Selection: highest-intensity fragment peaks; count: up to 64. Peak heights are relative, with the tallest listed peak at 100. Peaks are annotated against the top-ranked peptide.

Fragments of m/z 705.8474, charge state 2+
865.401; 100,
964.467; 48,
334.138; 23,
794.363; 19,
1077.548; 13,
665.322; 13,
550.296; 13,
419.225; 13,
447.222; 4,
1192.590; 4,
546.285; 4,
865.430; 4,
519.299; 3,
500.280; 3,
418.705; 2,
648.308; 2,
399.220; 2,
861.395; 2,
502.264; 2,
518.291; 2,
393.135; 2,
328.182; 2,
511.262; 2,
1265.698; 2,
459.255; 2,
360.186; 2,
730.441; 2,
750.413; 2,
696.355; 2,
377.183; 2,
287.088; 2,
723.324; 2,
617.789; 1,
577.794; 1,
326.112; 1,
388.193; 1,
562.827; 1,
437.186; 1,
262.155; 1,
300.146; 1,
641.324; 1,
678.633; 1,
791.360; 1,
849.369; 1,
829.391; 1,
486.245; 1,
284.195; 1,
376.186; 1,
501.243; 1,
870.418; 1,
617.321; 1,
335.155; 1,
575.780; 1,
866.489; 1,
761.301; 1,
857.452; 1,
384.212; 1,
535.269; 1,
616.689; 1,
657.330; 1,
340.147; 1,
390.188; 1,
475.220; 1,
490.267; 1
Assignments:
550.296  y4
665.322  y5
794.363  y6
865.401  y7
964.467  y8
1077.548  y9
334.138  b3
447.222  b4
546.285  b5
617.321  b6
861.395  b8
419.225  a4
518.291  a5
284.195  internal-LVA
328.182  internal-DLV
376.186  internal-DFI
399.220  internal-ADLV
Sequences that fit: {"FADLVAEDFIDR": 0.99}
Modifications: none
Monoisotopic mass: 1409.6827 Da
Precursor error: -1.7 ppm
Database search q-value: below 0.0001
Neutral mass: 1409.680 Da
Order not shown by the fragments: F1-D3, F9-R12

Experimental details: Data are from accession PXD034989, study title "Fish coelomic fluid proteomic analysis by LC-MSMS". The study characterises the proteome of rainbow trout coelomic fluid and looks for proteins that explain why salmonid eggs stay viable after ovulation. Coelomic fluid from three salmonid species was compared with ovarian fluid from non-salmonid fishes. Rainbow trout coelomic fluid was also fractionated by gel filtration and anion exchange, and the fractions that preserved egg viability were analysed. Cleaved with trypsin. Spectra were acquired on timsTOF Pro.